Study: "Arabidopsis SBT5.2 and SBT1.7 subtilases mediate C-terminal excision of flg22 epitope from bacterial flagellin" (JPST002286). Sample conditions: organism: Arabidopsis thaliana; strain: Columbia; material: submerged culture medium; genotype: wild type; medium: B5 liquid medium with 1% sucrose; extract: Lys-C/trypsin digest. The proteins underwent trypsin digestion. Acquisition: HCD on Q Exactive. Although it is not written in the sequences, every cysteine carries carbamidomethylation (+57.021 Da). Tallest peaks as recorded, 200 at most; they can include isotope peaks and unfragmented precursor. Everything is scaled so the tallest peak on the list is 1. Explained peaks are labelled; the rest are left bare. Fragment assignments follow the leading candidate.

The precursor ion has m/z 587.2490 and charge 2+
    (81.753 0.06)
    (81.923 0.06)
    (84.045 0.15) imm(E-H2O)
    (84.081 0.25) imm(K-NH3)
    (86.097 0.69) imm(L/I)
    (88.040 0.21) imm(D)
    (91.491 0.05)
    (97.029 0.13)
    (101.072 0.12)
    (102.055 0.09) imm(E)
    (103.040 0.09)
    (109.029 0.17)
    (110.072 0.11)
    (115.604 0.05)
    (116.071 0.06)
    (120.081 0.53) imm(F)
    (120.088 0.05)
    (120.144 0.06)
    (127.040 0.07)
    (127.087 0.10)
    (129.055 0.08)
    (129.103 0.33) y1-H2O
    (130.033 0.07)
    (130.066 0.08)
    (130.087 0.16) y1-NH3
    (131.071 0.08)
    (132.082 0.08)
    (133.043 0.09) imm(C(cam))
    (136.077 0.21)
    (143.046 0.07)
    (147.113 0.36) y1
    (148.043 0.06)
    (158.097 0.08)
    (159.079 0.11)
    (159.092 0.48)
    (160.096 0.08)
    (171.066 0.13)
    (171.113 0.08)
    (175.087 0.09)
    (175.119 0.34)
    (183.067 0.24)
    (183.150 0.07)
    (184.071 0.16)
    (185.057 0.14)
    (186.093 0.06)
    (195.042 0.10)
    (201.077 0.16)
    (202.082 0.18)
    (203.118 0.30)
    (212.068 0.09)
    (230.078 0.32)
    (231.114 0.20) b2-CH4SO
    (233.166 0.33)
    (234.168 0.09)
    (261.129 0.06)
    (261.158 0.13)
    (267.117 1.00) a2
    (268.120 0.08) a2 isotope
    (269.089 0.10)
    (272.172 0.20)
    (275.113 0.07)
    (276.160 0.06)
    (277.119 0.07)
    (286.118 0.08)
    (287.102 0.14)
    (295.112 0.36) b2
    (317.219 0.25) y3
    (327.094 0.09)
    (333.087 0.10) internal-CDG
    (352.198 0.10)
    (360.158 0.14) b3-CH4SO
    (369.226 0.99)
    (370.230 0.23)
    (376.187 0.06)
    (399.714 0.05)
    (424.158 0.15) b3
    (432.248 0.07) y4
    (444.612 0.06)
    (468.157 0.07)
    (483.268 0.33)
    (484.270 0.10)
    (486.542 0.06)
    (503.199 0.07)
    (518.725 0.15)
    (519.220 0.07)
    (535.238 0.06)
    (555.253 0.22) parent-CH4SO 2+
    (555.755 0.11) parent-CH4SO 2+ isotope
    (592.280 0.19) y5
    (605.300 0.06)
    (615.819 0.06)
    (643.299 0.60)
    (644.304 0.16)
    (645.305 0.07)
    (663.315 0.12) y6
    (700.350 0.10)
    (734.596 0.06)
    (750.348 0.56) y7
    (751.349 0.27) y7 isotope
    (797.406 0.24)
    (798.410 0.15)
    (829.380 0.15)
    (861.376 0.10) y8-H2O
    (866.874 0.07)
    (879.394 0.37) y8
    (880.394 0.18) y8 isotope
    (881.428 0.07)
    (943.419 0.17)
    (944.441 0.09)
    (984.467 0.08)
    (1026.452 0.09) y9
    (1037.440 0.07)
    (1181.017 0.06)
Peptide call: M[+15.9949]FESACDGLK
Match confidence: 0.99
Other candidates: none in contention
Modifications: oxidation on M1; Calculated monoisotopic mass: 1172.4842 Da; Precursor error: -0.6 ppm; Matched intensity: 40%; Backbone bonds with an ion: 8 of 9; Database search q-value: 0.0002